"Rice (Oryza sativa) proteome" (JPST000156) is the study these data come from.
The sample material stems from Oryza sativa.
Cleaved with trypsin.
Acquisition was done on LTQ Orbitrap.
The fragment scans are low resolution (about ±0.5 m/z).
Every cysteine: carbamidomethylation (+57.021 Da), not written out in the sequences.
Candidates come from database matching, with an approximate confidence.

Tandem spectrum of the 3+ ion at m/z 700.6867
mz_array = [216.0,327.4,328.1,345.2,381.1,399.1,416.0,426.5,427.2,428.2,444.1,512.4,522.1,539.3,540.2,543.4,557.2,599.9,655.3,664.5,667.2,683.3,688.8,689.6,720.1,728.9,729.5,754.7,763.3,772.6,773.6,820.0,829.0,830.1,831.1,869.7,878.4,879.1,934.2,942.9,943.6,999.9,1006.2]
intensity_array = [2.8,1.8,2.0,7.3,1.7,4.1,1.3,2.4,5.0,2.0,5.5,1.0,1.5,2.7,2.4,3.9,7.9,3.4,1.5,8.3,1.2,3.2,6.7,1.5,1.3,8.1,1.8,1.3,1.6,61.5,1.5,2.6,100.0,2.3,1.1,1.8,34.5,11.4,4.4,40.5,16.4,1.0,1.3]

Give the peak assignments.
543.4 → y9²⁺
599.9 → y10²⁺
664.5 → y11²⁺
728.9 → y12²⁺
829.0 → y14²⁺
878.4 → y15²⁺
942.9 → y16²⁺
216.0 → b2
345.2 → b3
444.1 → b4
820.0 → y14-H2O²⁺
427.2 → b4-NH3
772.6 → y13²⁺ or b13²⁺

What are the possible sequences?
TNEVLSEEIQERDEPALK - 99%

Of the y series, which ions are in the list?
y9, y10, y11, y12, y14, y15 and y16.

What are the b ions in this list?
b2, b3 and b4.